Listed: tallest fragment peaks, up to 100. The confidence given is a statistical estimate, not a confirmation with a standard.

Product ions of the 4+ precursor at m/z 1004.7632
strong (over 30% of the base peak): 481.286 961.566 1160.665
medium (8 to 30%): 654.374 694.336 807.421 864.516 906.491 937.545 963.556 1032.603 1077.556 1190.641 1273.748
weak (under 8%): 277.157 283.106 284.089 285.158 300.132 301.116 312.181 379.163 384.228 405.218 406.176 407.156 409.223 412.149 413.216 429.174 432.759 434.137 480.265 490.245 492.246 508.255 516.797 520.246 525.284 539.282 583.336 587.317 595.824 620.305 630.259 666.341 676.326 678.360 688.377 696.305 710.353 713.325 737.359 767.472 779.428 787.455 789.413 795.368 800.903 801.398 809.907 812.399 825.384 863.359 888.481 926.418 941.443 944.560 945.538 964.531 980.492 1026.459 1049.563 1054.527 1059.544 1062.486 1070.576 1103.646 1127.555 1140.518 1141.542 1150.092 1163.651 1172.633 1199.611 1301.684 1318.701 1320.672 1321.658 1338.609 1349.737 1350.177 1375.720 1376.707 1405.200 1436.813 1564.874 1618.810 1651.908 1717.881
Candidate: ELQHWLVGNIQGNEVC(cam)SGETLSQYLGAAPPIATGLHR 0.99
Modified residues: carbamidomethylation on C16 | Formula: C176H275N51O55S | Mass error: +5.6 ppm | Intensity explained: 77% | Bond coverage: 22 of 36 | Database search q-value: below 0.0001 | Taxon: Bombyx mori | Precursor neutral mass: 4015.024 Da | Stretches of unproven order: E1-H4, G8-N9, N13-E14, C16-L21, P30-I31, T33-L35, H36-R37
What each peak is: 961.57: y9, 481.29: y9^2, 1160.67: y12, 906.49: b7, 807.42: b6, 1032.60: y10, 1077.56: b9, 864.52: y8, 694.34: b5, 1190.64: b10, 1273.75: y13, 654.37: y6, 1436.81: y14, 789.41: b6-18, 1318.70: b11, 301.12: int. GNE, 432.76: y8^2, 1150.09: y22^2, 888.48: b7-18, 583.34: y5, 1651.91: y16, 1103.65: y11, 508.26: b4, 809.91: b14^2, 666.34: a5, 539.28: b9^2, 312.18: y2, 1059.54: b9-18, 595.82: b10^2, 285.16: int. GNI, 676.33: b5-18, 409.22: int. TGLH, 429.17: int. QGNE, 434.14: int. C(cam)SGE, 801.40: b14-17^2, 283.11: int. GNE-18, 1564.87: y15, 277.16: int. YL, 1172.63: b10-18, 300.13: int. QGN, 379.16: int. SQY, 490.25: b4-18, 1049.56: a9, 1717.88: b15, 1405.20: y27-17^2, 1301.68: b11-17, 1375.72: b12, 1618.81: b14, 413.22: int. GNIQ, 405.22: int. QYL, 492.25: int. LSQY, 384.23: int. LVGN, 779.43: a6, 587.32: b10-17^2, 800.90: b14-18^2

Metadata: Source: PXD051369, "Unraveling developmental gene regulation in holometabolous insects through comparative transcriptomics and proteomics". The sample was sourced from Bombyx mori. Experimental condition: material: whole animal; time: egg, freshly laid (white); stage: egg. Protease for the digest: trypsin. Spectra were acquired by HCD fragmentation; the instrument was Orbitrap Exploris 480.